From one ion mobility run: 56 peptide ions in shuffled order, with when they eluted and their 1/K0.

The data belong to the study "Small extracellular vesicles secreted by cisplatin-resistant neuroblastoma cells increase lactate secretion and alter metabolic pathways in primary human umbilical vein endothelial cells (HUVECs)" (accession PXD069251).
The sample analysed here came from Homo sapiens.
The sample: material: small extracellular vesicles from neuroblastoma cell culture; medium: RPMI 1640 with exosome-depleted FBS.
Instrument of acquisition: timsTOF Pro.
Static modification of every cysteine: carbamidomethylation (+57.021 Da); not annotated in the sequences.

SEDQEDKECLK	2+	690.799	9.4	0.951
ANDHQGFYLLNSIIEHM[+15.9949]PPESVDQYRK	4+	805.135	40.4	1.003
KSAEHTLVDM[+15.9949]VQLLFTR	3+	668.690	43.5	0.876
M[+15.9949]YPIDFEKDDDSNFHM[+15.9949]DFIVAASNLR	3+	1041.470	43.3	1.082
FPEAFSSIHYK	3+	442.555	28.4	0.778
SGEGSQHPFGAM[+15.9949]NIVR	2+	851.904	18.6	1.050
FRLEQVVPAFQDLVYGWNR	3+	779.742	56.6	0.894
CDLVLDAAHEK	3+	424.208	19.5	0.753
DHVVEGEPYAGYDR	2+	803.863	18.4	1.016
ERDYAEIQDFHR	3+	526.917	18.4	0.812
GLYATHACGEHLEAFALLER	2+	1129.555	36.4	1.263
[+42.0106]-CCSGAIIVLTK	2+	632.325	37.0	0.916
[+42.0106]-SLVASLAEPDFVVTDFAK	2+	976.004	57.0	1.152
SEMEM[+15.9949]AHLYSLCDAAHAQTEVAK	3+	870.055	27.1	1.093
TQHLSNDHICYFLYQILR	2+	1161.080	46.4	1.243
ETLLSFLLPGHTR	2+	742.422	48.3	1.051
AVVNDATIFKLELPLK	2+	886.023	46.8	1.176
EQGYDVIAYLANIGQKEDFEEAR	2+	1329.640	50.8	1.371
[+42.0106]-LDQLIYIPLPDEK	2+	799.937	54.9	1.029
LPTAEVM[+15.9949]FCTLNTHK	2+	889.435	29.2	1.128
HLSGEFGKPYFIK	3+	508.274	25.2	0.872
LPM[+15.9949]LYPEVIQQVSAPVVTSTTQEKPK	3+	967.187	44.4	1.175
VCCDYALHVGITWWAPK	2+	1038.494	44.5	1.196
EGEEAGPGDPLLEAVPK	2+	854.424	38.3	1.063
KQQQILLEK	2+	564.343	13.3	0.911
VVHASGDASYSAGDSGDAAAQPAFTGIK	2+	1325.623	25.4	1.260
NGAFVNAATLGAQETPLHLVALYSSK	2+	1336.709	48.9	1.385
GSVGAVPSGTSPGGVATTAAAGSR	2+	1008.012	22.7	1.139
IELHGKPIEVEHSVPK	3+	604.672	17.9	0.893
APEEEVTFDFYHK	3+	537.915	31.3	0.813
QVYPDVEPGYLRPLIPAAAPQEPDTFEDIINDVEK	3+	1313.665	56.5	1.139
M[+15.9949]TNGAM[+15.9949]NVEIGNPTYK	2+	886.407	20.2	1.048
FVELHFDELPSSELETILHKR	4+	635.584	46.1	0.871
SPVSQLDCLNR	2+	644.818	25.3	0.927
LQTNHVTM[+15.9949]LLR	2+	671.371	21.3	1.032
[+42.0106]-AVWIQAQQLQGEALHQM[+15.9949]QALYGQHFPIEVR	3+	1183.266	53.5	1.145
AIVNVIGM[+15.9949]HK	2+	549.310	18.2	0.873
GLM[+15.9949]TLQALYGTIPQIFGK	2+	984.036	57.5	1.145
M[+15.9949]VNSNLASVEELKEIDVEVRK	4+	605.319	34.2	0.857
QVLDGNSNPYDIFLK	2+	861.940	44.4	1.129
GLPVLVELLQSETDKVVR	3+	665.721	55.7	0.868
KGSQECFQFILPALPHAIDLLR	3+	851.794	53.8	1.061
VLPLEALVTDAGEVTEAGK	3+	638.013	54.9	0.887
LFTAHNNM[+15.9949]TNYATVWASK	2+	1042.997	28.6	1.155
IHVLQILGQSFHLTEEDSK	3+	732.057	42.9	0.942
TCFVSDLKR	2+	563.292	17.5	0.877
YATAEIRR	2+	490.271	10.2	0.843
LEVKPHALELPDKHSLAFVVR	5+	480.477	32.5	0.851
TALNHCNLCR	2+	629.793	10.7	0.930
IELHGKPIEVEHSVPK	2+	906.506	18.0	1.141
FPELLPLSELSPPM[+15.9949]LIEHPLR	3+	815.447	56.1	0.946
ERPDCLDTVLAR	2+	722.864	24.7	0.981
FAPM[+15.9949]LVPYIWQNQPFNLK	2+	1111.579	55.0	1.220
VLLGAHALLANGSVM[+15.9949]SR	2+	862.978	29.1	1.148
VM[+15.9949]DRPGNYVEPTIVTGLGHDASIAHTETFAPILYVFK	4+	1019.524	51.5	1.157
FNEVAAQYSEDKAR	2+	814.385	15.8	1.107